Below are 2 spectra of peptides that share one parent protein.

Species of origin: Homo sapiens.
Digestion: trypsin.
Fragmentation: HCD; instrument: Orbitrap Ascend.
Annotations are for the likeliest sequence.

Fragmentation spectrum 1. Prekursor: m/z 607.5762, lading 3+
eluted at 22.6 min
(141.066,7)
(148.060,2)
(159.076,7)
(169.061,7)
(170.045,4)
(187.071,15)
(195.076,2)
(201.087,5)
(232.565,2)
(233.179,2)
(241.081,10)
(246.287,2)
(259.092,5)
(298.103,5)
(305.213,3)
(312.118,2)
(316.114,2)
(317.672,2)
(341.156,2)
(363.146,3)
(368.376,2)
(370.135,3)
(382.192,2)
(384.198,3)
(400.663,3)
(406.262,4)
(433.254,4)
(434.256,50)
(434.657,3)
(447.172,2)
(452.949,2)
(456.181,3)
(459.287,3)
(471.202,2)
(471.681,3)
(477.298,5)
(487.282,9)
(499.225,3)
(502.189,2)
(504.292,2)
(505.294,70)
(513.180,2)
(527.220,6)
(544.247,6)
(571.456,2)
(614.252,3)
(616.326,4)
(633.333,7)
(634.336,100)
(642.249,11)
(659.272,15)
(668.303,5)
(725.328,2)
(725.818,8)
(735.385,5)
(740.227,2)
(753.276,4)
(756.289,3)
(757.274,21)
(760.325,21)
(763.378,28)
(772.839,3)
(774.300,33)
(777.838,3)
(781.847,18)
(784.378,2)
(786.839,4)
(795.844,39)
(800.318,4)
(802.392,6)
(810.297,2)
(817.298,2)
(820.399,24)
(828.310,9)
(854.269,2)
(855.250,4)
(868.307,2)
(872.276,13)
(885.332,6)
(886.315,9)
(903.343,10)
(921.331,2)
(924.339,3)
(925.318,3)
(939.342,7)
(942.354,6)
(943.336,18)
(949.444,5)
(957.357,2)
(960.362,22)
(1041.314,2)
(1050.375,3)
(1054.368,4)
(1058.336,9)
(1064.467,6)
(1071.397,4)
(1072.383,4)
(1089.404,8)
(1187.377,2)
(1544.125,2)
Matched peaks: 872.28 y7; 1058.34 y9; 1187.38 y10; 434.26 b1; 505.29 b2; 634.34 b3; 763.38 b4; 820.40 b5; 949.44 b6; 1064.47 b7; 668.30 b9++; 725.82 b10++; 187.07 y2-NH3; 544.25 y5-H3PO4; 659.27 y6-H3PO4; 740.23 y6-NH3; 774.30 y7-H3PO4; 854.27 y7-H2O; 855.25 y7-NH3; 903.34 y8-H3PO4; 960.36 y9-H3PO4; 1041.31 y9-NH3; 1089.40 y10-H3PO4; 487.28 b2-H2O; 616.33 b3-H2O; 802.39 b5-H2O; 760.33 b11-H3PO4++; 795.84 b12-H3PO4++; 406.26 a1; 477.30 a2; 735.39 a4; 201.09 int(AE); 241.08 int(EE-H2O); 259.09 int(EE); 298.10 int(EEG-H2O); 316.11 int(EEG); 502.19 int(DDRD); 305.21 tag ion
Peptide call: [TMTpro]-EAEEGEDDRDS[Phospho]AN (very high)

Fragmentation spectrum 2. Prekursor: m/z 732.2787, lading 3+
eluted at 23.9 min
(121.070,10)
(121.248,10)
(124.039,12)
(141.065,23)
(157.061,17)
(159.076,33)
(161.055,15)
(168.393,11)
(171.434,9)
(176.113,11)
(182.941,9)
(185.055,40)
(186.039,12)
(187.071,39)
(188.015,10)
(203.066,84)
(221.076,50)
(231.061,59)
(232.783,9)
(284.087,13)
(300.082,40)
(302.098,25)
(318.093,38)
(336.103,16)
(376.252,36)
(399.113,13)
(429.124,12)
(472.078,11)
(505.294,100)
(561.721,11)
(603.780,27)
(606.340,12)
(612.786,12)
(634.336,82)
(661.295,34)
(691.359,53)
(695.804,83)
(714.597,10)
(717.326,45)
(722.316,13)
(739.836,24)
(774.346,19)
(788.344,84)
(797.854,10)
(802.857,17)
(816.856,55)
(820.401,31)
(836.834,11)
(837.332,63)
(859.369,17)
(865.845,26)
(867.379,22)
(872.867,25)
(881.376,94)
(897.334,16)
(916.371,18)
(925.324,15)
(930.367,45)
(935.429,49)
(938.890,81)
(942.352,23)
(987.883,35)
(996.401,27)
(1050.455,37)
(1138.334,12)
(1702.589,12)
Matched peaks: 221.08 y2; 336.10 y3; 376.25 b1; 505.29 b2; 634.34 b3; 691.36 b4; 820.40 b5; 935.43 b6; 1050.46 b7; 603.78 b8++; 661.30 b9++; 837.33 b12++; 865.85 b13++; 930.37 b14++; 987.88 b15++; 203.07 y2-H2O; 318.09 y3-H2O; 695.80 b10-H3PO4++; 788.34 b12-H3PO4++; 816.86 b13-H3PO4++; 881.38 b14-H3PO4++; 938.89 b15-H3PO4++; 996.40 b16-H3PO4++; 606.34 a3; 159.08 int(EG-CO); 187.07 int(EG); 231.06 int(DD); 284.09 int(GED-H2O); 302.10 int(GED)
Peptide call: [TMTpro]-AEEGEDDRDS[Phospho]ANGEDDS (very high)

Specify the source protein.
Heterogeneous nuclear ribonucleoproteins C1/C2 (HNRNPC, P07910).

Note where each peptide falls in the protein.
EAEEGEDDRDSAN (289-301), AEEGEDDRDSANGEDDS (290-306).

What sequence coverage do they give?
The peptides include 18 of the 306 residues of the protein (6%).